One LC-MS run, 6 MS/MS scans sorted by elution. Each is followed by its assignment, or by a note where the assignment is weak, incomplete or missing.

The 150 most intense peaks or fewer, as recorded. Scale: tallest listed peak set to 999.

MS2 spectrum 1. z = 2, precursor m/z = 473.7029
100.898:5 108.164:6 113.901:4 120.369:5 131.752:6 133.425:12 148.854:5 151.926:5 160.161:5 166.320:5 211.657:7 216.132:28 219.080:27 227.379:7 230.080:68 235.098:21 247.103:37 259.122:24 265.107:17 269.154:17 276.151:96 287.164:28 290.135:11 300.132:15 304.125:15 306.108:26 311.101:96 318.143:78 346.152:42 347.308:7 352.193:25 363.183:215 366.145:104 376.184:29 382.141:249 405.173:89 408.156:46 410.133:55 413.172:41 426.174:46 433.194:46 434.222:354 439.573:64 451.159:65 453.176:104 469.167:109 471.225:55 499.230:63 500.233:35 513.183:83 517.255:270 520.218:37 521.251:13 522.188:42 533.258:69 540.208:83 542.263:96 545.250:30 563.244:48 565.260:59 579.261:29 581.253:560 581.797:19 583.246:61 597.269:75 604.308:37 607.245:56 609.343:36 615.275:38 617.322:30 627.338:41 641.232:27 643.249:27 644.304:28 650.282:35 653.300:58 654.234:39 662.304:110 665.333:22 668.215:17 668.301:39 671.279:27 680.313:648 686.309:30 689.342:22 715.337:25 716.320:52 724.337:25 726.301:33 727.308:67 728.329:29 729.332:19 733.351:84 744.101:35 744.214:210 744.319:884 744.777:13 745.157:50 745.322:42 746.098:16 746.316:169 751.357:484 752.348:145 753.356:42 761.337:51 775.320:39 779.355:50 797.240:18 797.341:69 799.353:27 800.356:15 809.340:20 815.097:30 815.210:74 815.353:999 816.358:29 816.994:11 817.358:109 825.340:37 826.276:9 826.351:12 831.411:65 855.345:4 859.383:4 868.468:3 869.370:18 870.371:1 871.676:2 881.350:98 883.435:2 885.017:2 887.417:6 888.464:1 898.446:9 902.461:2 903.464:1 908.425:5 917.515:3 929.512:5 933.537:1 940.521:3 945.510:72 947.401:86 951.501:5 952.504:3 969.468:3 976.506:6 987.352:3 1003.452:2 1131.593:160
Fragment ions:
- y2, 276.151
- y3, 363.183
- y4, 434.222
- y5, 581.253
- y6, 744.319
- y7, 815.353
- b3, 366.145
- b4, 513.183
- b7, 799.353
- y2-NH3, 259.122
- y3-NH3, 346.152
- y5-CH4SO, 517.255
- y5-H2O, 563.244
- y6-H2O, 726.301
- y7-CH4SO, 751.357
- y7-H2O, 797.341
- b5-CH4SO, 520.218
- b6-CH4SO, 607.245
- internal M[Oxidation]AS, 306.108
- internal AYM[Oxidation], 382.141
- internal AYM[Oxidation]A, 453.176
- y6 isotope, 745.322
- b7 isotope, 800.356
- y7 isotope, 816.358
Putative peptide: MAYM[Oxidation]ASKE
ID confidence: 99%
Precursor neutral mass: 945.391 Da

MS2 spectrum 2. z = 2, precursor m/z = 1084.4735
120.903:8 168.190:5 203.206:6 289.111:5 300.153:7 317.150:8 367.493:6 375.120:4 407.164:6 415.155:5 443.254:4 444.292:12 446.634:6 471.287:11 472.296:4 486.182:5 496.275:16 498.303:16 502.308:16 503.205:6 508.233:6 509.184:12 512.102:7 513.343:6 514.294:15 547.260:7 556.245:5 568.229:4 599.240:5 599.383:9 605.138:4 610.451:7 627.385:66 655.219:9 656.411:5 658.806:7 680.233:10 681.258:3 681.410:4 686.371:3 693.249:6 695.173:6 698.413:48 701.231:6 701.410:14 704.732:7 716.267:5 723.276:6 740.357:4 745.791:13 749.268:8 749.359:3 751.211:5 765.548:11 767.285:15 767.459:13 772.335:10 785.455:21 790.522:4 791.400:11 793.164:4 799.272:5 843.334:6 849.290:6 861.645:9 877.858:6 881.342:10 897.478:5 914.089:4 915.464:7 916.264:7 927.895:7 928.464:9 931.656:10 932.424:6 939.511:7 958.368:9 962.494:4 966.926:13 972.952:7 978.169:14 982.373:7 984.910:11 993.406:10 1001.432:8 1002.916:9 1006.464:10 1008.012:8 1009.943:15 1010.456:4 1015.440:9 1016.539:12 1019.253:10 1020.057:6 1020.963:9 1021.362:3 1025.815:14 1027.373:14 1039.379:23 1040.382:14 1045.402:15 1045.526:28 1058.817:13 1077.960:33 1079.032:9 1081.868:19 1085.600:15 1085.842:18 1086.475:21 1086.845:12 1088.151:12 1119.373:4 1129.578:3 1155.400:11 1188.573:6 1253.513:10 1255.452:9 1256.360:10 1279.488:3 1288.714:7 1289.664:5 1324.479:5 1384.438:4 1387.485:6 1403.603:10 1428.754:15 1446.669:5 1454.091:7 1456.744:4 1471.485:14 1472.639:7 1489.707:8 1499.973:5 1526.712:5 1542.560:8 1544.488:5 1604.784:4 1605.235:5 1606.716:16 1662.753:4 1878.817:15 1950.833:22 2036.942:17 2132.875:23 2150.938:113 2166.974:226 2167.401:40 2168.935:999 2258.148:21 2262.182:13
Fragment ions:
- y10, 982.373
- y11, 1039.379
- b4, 443.254
- b5, 514.294
- b6, 627.385
- b7, 698.413
- b8, 785.455
- b11, 1129.578
- b15, 1489.707
- y3-H2O, 289.111
- y8-NH3, 749.268
- y11-H2O, 1021.362
- y20-NH3, 1950.833
- b5-H2O, 496.275
- b21-NH3++, 1009.943
- a6, 599.383
- y11 isotope, 1040.382
Putative peptide: SINKALASETNGTDSNGSNSSN
ID confidence: 60%
Precursor neutral mass: 2166.932 Da

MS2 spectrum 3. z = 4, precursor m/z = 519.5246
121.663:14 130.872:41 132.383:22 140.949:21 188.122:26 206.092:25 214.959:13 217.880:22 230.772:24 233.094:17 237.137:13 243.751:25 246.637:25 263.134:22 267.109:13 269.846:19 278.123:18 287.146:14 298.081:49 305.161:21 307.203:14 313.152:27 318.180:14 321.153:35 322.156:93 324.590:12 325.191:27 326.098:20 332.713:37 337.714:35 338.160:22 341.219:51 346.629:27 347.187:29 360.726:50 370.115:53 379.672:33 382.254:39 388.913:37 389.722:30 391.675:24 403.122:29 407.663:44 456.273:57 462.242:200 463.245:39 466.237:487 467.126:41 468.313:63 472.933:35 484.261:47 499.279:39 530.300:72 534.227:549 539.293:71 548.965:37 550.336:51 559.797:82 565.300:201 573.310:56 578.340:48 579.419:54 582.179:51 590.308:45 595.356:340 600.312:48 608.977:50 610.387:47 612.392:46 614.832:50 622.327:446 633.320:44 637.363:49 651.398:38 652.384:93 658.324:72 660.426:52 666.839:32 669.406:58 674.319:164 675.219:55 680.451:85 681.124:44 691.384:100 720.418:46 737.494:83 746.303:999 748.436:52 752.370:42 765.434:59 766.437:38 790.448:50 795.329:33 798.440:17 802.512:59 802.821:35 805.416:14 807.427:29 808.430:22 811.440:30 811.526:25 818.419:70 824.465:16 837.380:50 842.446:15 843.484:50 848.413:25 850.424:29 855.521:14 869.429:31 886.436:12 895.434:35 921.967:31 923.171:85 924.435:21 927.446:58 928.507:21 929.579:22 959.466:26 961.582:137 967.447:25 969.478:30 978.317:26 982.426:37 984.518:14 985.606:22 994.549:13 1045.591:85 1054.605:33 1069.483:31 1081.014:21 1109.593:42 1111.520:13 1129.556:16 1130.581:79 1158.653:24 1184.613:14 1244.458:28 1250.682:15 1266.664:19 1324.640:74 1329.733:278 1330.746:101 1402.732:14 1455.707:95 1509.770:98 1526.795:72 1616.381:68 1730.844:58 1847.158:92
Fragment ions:
- y4, 466.237
- y5, 565.300
- y6, 622.327
- b4, 534.227
- b6, 746.303
- b14++, 805.416
- y2-NH3, 321.153
- y10-NH3++, 530.300
- b2-NH3, 287.146
- b8-NH3, 982.426
- internal PRK, 382.254
Putative peptide: FRDDPDPRKVNLGVGAYR
ID confidence: 90%
From protein: Aspartate aminotransferase, cytoplasmic (Got1, P05201) | Protein's organism: Mus musculus | Precursor neutral mass: 2074.069 Da

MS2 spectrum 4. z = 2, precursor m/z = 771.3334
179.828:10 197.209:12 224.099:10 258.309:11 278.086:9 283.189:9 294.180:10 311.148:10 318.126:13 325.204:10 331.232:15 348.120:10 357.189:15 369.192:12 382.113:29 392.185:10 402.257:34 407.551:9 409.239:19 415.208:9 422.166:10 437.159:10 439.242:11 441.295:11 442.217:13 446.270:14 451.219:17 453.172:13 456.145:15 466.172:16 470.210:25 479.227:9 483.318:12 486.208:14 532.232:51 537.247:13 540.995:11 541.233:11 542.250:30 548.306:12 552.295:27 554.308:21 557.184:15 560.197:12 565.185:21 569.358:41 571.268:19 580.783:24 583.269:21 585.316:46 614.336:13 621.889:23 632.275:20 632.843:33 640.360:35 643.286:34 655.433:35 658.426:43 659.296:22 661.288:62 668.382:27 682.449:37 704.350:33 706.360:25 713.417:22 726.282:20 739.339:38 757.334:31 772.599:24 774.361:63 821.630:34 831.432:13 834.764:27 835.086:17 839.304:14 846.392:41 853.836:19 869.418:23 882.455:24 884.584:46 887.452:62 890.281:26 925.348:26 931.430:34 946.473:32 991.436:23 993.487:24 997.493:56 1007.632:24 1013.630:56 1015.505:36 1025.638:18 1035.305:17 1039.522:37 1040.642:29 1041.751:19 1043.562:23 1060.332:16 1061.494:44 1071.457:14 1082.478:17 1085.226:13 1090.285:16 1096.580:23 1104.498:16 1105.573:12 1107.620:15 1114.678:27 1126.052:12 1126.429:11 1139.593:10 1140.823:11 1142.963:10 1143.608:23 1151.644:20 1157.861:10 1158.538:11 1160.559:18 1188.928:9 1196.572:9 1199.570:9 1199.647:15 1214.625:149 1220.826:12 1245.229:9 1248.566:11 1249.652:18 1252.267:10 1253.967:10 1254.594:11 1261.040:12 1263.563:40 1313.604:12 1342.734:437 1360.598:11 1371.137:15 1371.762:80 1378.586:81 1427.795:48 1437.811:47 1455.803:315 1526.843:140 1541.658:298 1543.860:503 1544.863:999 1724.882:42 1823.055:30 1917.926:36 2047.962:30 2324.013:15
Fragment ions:
- y2, 294.180
- y7, 946.473
- y8, 1061.494
- y9, 1160.559
- y9++, 580.783
- y10, 1263.563
- y10++, 632.275
- y11, 1378.586
- b3, 382.113
- y8-CH4SO, 997.493
- y10-CH4SO, 1199.570
- y11-H2O, 1360.598
- precursor, 1541.658
Putative peptide: YDCVDTEM[Oxidation]KFFK
ID confidence: 90%
From protein: Secernin-1 (Scrn1, Q9CZC8) | Protein's organism: Mus musculus | Precursor neutral mass: 1540.652 Da

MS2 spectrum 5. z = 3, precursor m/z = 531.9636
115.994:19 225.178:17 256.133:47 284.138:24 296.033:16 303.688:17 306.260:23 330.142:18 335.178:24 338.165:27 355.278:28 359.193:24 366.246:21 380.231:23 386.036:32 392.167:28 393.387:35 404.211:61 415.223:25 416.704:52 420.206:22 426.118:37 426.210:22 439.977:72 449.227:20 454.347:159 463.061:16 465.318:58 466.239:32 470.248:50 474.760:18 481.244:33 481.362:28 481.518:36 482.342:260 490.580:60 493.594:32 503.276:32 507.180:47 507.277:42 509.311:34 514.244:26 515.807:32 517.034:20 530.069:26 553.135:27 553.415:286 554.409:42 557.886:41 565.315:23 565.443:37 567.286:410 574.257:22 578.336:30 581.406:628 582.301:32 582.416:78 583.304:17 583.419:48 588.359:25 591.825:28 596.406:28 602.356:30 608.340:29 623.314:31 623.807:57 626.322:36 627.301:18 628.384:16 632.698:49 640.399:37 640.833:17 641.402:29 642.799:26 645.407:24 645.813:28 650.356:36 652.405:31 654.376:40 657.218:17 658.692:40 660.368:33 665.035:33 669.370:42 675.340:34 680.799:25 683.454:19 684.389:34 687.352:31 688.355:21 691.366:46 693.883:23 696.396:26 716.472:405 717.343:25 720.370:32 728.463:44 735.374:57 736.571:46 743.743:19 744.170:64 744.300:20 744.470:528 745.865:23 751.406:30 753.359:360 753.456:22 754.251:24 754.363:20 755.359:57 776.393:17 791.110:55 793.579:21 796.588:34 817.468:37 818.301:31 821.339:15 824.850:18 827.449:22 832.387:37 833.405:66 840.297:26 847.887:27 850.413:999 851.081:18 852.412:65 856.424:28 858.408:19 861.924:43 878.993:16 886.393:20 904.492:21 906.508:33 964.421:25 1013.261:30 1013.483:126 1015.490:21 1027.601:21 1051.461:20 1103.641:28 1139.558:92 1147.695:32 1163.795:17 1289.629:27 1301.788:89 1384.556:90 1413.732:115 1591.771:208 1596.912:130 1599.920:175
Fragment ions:
- y3, 466.239
- y4, 567.286
- y5, 753.359
- y6, 850.413
- y7, 1013.483
- b4, 482.342
- b5, 581.406
- b6, 744.470
- b8, 1027.601
- y6-NH3, 833.405
- y6-H2O++, 416.704
- b3-NH3, 366.246
- b4-NH3, 465.318
- a3, 355.278
- a4, 454.347
- a5, 553.415
- a6, 716.472
- internal PW, 284.138
- y5 isotope, 754.363
Putative peptide: RLLVVYPWTQRY
ID confidence: 99%
Precursor neutral mass: 1592.869 Da

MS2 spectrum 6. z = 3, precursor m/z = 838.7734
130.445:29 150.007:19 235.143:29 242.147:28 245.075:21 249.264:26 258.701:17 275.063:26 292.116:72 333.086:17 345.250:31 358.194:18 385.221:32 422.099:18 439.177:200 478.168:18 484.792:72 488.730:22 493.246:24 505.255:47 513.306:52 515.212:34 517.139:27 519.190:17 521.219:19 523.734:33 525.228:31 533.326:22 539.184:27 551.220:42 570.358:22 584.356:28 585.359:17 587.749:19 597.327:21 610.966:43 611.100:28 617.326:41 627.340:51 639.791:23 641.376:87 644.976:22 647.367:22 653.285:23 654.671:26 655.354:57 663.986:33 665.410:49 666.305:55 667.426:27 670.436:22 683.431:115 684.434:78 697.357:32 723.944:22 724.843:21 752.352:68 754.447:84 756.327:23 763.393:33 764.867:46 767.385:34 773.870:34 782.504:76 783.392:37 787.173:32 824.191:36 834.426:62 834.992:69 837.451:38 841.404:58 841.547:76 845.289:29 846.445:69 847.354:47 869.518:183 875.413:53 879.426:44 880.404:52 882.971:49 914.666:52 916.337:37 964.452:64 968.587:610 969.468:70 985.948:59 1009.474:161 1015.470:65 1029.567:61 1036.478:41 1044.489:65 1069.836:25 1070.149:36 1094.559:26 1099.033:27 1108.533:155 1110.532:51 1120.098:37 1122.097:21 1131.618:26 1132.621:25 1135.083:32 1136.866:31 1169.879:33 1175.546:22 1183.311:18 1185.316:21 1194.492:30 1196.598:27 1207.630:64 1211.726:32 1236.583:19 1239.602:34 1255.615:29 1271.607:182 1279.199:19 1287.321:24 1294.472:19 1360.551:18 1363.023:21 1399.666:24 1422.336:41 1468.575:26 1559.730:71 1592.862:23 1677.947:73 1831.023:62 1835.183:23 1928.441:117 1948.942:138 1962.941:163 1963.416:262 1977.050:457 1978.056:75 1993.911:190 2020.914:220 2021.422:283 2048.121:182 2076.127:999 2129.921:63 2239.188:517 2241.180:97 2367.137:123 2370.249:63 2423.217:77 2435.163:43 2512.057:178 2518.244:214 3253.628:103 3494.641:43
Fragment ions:
- y3, 439.177
- y5, 666.305
- y12++, 773.870
- b6, 683.431
- b7, 869.518
- b8, 968.587
- b8++, 484.792
- b9++, 533.326
- b16, 1977.050
- b17, 2076.127
- b18, 2239.188
- b18++, 1120.098
- y4-NH3, 521.219
- b17-H2O++, 1029.567
- a17, 2048.121
- internal VWV, 385.221
- internal PYYT, 525.228
- internal PYYTQ, 653.285
- internal PYYTQV, 752.352
- b6 isotope, 684.434
- b16 isotope, 1978.056
Putative peptide: TLIQKVWVPMKPYYTQVYQE
ID confidence: 90%
From protein: ATP synthase F(0) complex subunit j, mitochondrial (Atp5mj, P56379) | Protein's organism: Mus musculus | Precursor neutral mass: 2513.298 Da

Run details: The biological material was derived from Mus musculus. No protease was used to prepare these peptides. What were the spectra measured on? timsTOF Pro.